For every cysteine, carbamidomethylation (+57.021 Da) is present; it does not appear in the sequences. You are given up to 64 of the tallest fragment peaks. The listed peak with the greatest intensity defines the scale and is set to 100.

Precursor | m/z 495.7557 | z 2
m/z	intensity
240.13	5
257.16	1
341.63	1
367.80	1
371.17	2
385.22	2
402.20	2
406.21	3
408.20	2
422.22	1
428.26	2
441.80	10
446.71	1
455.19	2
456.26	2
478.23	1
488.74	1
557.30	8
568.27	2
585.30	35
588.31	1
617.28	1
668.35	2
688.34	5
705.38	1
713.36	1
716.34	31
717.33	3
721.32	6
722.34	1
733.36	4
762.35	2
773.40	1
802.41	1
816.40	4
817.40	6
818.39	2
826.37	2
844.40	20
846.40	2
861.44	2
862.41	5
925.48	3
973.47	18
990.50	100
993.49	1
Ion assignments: y3 at 406.21; y6 at 721.32; b3 at 385.22; b4 at 456.26; b5 at 585.30; b6 at 716.34; b7 at 844.40; y2-H2O at 257.16; b5-NH3 at 568.27; a4 at 428.26; precursor at 990.50
Putative peptide: IRDAEMQK
Estimated confidence: very strong, 99%
Competing matches: none
PTMs: none
Calculated monoisotopic mass: 989.4964 Da
Precursor mass error: +0.4 ppm
Bonds covered: 6 of 7
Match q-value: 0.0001
Protein match: Threonine--tRNA ligase (thrS, A5FP01)
Protein's organism: Flavobacterium johnsoniae
Measured neutral mass: 989.497 Da
Stretches of unproven order: I1-R2

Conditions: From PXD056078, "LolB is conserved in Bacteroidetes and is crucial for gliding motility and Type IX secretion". Sampled organism(s): Flavobacterium johnsoniae. The enzyme used for digestion was trypsin. Instrument for these spectra: timsTOF Pro.